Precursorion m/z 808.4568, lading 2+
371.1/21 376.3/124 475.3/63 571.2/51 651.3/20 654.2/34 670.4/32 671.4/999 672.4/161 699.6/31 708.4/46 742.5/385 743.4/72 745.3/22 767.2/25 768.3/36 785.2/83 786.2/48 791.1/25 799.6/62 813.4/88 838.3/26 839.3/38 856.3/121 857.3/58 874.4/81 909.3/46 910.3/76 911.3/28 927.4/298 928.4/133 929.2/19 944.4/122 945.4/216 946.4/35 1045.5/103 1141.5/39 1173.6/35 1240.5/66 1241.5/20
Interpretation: TVNQQTMAAPVVK(+229.16)
Estimated confidence: high, 99%
Bonds covered: 9 of 12
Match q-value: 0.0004
Taxon: Homo sapiens
Observed mass: 1614.899 Da
Order not fixed by the main ion series: T1-V2, N3-Q4, P10-V11
Peak assignments:
mz,ion
376.3,y_1
475.3,y_2
571.2,b_5
654.2,b_6-H2O
671.4,y_4
672.4,y_4+i
708.4,y_11^2
742.5,y_5
743.4,y_5+i
785.2,b_7-H2O
813.4,y_6
856.3,b_8-H2O
874.4,b_8
927.4,b_9-H2O
928.4,b_9-H2O+i
944.4,y_7
945.4,b_9
946.4,b_9+i
1045.5,y_8
1141.5,b_11
1173.6,y_9
1240.5,b_12
1241.5,b_12+i

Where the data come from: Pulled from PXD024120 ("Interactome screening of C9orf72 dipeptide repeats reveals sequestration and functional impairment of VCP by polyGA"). Species sampled: Homo sapiens. Biotin labelling of BioID2-DPR expressing HEK293T cells, streptavidin bead pull-down, on-bead trypsin digestion, C18 desalting, TMT labelling; 50 cm EASY-spray column, Orbitrap Fusion Lumos, MultiNotch MS3. Experimental condition: strain: HEK293T; material: cells; extract: streptavidin pull-down of biotinylated proteins; mixed conditions: BioID2 alone, BioID2-polyGP, -polyGA, -polyPA, -polyGR, -polyPR, pools. Digest: trypsin. Note that the data were acquired on Orbitrap Fusion Lumos with CID fragmentation. Fragment masses are of low resolution, good to about 0.5 m/z.